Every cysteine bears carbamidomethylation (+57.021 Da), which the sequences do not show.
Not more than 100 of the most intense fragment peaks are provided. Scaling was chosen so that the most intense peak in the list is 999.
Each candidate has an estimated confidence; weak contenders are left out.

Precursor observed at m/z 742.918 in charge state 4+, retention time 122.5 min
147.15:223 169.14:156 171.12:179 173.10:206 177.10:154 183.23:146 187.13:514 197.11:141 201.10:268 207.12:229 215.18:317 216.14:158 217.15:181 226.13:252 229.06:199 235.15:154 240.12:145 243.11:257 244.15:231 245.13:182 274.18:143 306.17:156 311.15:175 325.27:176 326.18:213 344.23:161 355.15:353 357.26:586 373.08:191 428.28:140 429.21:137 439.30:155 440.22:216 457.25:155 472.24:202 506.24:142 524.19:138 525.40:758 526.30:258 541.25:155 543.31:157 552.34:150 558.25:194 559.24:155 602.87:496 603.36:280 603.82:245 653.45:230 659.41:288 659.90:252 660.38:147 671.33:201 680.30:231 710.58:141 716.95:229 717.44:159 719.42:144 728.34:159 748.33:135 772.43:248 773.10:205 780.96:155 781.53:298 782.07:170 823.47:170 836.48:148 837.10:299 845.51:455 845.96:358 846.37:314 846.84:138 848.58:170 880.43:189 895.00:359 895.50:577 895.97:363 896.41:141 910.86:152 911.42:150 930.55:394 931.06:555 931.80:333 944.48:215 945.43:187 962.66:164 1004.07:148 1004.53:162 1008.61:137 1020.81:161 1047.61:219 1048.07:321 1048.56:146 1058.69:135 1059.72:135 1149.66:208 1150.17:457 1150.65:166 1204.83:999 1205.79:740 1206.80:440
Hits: {"LTNQTLGFSFAVEQDIPVKNLKPAPIK": "99%"}
PTMs: none | Molecular formula: C137H222N34O39 | Backbone bonds with an ion: 20 of 26 | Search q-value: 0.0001 | From protein: Pregnancy zone protein (Pzp, Q61838) | Protein positions: 1441-1467 | Residues the ladder does not order: L1-T2, N3-Q4, D15-I16, P17-V18, N20-L21, P25-I26
Annotated peaks:
ion	m/z
y1	147.15
a2	187.13
b2	215.18
y3	357.26
y4	428.28
b4-H2O	439.30
b4	457.25
y5	525.40
y5 iso1	526.30
b5	558.25
y11²⁺	602.87
y6	653.45
b6	671.33
y13²⁺	716.95
b7	728.34
y14²⁺	780.96
y15²⁺	845.51
y8	880.43
y16²⁺	895.50
y17²⁺	930.55
b9-H2O	944.48
b9	962.66
y18²⁺	1004.07
y9	1008.61
y19²⁺	1048.07
y21²⁺ or b21-H2O²⁺	1149.66
y11	1204.83
y11 iso1	1205.79

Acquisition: Sampled organism(s): Mus musculus. Digestion protease: trypsin. Fragment masses are of low resolution, good to about 0.5 m/z.